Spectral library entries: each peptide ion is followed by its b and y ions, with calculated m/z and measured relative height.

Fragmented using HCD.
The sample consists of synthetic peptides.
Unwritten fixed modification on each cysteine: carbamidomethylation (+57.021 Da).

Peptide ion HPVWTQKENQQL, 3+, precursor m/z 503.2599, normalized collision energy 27
132.1019 [100] = y1
235.1190 [32] = b2
260.1605 [6] = y2
260.6370 [12] = b4 2+
334.1874 [15] = b3
375.1901 [7] = b6 2+
520.2667 [39] = b4
560.7803 [51] = b9 2+
621.3143 [19] = b5
624.8096 [36] = b10 2+
688.8389 [26] = b11 2+
749.3729 [30] = b6
759.3995 [9] = y6

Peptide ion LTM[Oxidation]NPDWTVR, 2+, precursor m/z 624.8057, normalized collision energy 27
175.1190 [11] = y1
215.1390 [16] = b2
274.1874 [7] = y2
362.1744 [8] = b3
375.2350 [16] = y3
387.2007 [3] = y6 2+
444.2221 [2] = y7 2+
476.2173 [17] = b4
517.7398 [38] = y8 2+
561.3143 [17] = y4
568.2637 [34] = y9 2+
676.3413 [8] = y5
688.2971 [3] = b6
773.3940 [100] = y6
874.3763 [2] = b7
887.4370 [58] = y7
975.4241 [1] = b8
1034.4724 [25] = y8
1074.4924 [1] = b9
1135.5200 [4] = y9

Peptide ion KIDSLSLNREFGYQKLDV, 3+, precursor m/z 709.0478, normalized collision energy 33
118.0863 [13] = y1
233.1132 [38] = y2
242.1863 [30] = b2
346.1973 [8] = y3
357.2133 [41] = b3
444.2453 [4] = b4
474.2922 [36] = y4
514.2984 [4] = b9 2+
557.3293 [8] = b5
578.8196 [7] = b10 2+
602.3508 [6] = y5
627.8275 [3] = y10 2+
644.3614 [4] = b6
652.3539 [9] = b11 2+
680.8646 [24] = b12 2+
684.8489 [4] = y11 2+
741.3910 [4] = y12 2+
757.4454 [3] = b7
762.3963 [40] = b13 2+
765.4141 [3] = y6
784.9070 [14] = y13 2+
822.4356 [5] = y7
826.4255 [100] = b14 2+
841.4490 [7] = y14 2+
884.9650 [29] = y15 2+
890.4730 [21] = b15 2+
942.4785 [51] = y16 2+
947.0151 [4] = b16 2+
999.0206 [19] = y17 2+
1004.5286 [7] = b17 2+
1156.6321 [2] = b10
1368.6907 [2] = y11
1523.7853 [2] = b13

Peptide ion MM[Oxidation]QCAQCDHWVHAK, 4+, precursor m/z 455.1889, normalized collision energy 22
147.1128 [6] = y1
218.1499 [3] = y2
279.0832 [7] = b2
351.4959 [2] = y8 3+
355.2088 [6] = y3
389.2114 [2] = y6 2+
394.1821 [6] = y9 3+
407.1417 [14] = b3
417.8611 [2] = y10 3+
446.7249 [22] = y7 2+
454.2773 [2] = y4
471.2047 [6] = y11 3+
513.8909 [5] = y12 3+
526.7402 [100] = y8 2+
562.9026 [8] = y13 3+
567.1724 [52] = b4
590.7695 [72] = y9 2+
626.2880 [22] = y10 2+
638.2095 [11] = b5
706.3033 [2] = y11 2+

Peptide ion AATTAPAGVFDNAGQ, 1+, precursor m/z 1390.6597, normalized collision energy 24
244.1292 [1] = b3
275.1350 [1] = y3
345.1768 [1] = b4
389.1779 [1] = y4
416.2140 [3] = b5
504.2049 [1] = y5
513.2667 [1] = b6
584.3038 [2] = b7
641.3253 [2] = b8
651.2733 [8] = y6
740.3937 [16] = b9
750.3417 [3] = y7
807.3632 [14] = y8
878.4003 [1] = y9
887.4622 [6] = b10
975.4531 [100] = y10
1002.4891 [7] = b11
1046.4901 [17] = y11
1116.5320 [7] = b12
1147.5378 [5] = y12
1187.5691 [21] = b13
1244.5906 [8] = b14
1248.5854 [7] = y13
1319.6227 [1] = y14